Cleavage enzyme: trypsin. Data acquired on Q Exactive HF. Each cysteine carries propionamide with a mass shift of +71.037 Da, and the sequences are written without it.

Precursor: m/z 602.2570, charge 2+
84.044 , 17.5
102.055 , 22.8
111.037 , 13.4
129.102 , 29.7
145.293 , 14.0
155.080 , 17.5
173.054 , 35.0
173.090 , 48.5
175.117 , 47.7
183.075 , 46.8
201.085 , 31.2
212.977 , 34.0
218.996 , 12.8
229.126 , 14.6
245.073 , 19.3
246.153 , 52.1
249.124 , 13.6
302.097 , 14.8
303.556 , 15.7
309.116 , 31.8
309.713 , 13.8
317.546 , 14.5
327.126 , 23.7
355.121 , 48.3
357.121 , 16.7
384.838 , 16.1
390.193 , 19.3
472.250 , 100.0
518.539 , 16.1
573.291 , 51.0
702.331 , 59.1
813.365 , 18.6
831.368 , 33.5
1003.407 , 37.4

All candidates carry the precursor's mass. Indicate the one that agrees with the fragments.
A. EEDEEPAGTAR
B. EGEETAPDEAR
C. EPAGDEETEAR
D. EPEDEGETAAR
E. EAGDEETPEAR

Answer: E
In terms of matched b and y ions, the counts are 2 for A, 2 for B, 2 for C, 2 for D and 7 for E.

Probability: 99%
Annotation: 472.250 -> y4 | 702.331 -> y6 | 246.153 -> y2 | 573.291 -> y5 | 173.090 -> a2 | 355.121 -> b4-18 | 175.117 -> y1 | 183.075 -> b2-18 | 1003.407 -> y9 | 173.054 -> GD internal | 831.368 -> y7 | 201.085 -> b2 | 102.055 -> a1 | 245.073 -> DE internal | 813.365 -> y7-18 | 84.044 -> imm(E-18) | 302.097 -> GDE internal | 229.126 -> y2-17